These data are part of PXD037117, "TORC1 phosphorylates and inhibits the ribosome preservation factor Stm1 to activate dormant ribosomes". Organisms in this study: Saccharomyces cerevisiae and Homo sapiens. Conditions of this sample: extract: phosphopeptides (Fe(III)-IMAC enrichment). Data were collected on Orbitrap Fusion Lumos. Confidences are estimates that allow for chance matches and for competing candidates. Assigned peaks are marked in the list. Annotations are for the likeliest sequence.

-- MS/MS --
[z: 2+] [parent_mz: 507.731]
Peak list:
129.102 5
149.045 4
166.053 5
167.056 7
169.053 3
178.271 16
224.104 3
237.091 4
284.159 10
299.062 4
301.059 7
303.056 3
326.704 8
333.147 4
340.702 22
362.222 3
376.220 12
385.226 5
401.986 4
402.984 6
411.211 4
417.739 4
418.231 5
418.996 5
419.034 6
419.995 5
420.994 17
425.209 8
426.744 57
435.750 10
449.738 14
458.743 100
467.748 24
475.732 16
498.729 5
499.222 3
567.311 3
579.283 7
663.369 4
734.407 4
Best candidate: no peptide assigned
Measured neutral mass: 1013.447 Da